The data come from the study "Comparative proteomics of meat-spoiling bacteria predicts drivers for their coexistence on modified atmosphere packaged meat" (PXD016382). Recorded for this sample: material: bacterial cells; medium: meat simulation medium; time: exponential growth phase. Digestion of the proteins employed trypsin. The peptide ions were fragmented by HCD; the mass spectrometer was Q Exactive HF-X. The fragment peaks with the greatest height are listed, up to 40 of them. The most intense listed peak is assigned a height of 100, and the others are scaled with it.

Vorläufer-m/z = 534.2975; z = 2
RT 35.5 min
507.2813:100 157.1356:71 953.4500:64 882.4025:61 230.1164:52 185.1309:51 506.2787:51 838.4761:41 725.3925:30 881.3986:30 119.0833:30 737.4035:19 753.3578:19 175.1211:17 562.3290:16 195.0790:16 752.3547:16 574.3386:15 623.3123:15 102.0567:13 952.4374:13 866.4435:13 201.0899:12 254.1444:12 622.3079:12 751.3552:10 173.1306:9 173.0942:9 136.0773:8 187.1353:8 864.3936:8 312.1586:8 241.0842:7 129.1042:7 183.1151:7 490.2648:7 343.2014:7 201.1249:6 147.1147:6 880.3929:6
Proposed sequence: TQLYSSQLK, probability 0.99
Modified residues: none
Formula: C47H78N12O16
Calculated mass: 1066.5659 Da
Error: +13.6 ppm
Explained intensity: 19%
Residues whose order the peaks leave open: T1-Q2, S5-L8
Peak identities: y1 at 147.11, y5 at 562.33, y6 at 725.39, y7 at 838.48, b2 at 230.12, b3 at 343.20, y1-H2O at 129.10, Y immonium at 136.08